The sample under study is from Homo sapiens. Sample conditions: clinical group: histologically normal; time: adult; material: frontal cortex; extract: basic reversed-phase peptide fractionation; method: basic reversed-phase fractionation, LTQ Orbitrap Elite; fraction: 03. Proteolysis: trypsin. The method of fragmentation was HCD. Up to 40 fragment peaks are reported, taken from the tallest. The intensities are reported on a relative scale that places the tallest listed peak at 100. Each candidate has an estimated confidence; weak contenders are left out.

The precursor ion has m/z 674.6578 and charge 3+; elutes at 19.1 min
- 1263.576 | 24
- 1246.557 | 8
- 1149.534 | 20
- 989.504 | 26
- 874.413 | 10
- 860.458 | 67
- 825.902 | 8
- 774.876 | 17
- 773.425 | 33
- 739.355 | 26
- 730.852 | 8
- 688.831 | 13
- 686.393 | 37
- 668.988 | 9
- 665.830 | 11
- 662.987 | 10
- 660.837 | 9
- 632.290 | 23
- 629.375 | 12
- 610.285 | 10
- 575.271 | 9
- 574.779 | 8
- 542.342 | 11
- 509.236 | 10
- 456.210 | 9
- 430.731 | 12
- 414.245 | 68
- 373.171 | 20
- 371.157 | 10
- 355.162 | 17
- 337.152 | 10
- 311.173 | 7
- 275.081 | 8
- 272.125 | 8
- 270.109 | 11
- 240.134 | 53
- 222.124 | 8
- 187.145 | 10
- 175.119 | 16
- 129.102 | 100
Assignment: EKDTATLNC(+57.02)Q(+0.98)SSGSKPAAR (90%); EKDTATLN(+0.98)C(+57.02)QSSGSKPAAR (5%)
Same sequence; the site is what is uncertain.
Chemical formula: C80H136N26O33S
Share of listed intensity explained: 68%
Backbone bonds with an ion: 14 of 18
Protein: Cell adhesion molecule 3 (CADM3, Q8N126)
Protein positions: 144-162
Taxon: Homo sapiens
Residues whose order the peaks leave open: E1-D3, P16-A18
Fragment matches under the best match: 175.119 y1, 240.134 b2-H2O, 275.081 internal NC(+57.02), 355.162 b3-H2O, 373.171 b3, 414.245 y4, 430.731 y9^2, 456.210 b4-H2O, 542.342 y5, 575.271 y11^2, 629.375 y6, 632.290 y12^2, 668.988 precursor-NH3^3, 686.393 y7, 688.831 y13^2, 739.355 y14^2, 773.425 y8, 774.876 y15^2, 860.458 y9, 989.504 y10, 1149.534 y11, 1246.557 y12-NH3, 1263.576 y12